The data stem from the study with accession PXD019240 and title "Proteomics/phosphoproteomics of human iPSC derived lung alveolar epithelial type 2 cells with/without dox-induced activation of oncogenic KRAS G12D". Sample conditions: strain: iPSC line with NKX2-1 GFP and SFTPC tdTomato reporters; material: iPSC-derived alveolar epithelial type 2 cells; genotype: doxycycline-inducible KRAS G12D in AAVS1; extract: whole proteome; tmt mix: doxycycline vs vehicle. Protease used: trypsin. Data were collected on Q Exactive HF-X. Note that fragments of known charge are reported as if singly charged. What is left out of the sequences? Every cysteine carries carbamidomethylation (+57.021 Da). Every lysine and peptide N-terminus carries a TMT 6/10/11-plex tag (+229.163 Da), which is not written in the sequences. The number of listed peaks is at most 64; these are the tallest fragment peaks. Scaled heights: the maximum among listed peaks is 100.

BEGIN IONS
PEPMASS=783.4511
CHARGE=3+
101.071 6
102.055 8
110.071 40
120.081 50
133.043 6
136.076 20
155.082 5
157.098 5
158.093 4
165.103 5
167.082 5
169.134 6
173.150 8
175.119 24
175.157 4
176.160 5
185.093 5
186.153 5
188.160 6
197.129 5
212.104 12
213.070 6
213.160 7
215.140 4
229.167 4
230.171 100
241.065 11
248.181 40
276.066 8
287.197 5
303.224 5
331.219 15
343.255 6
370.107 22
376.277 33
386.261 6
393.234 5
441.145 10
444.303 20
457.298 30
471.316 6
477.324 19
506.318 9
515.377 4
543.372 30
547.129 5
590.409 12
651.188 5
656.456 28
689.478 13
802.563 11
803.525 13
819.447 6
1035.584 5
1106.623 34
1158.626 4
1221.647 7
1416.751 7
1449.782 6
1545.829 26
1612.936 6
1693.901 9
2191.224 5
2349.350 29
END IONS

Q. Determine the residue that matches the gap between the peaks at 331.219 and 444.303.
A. A residue mass of 113.084, that of leucine or isoleucine (L/I), matches the observed gap of 113.084.

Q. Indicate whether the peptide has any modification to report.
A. Nope.

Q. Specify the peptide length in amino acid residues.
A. The peptide has 17 residues.

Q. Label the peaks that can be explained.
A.
mz,ion
175.119,y1 +R
1035.584,y7
1106.623,y8 +A
1221.647,y9 +D
1545.829,y12 +PNI
331.219,b1 +T
444.303,b2 +L
543.372,b3 +V
656.456,b4 +L
803.525,b5 +F
158.093,y1-NH3
303.224,a1
515.377,a3
102.055,imm E
120.081,imm F
230.171,cleaved tag

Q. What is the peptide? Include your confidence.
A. TLVLFPNIDAGSKEMVR (prob. 0.99)

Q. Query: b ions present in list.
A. b1, b2, b3, b4 and b5.

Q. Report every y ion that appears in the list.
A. y1, y7, y8, y9 and y12.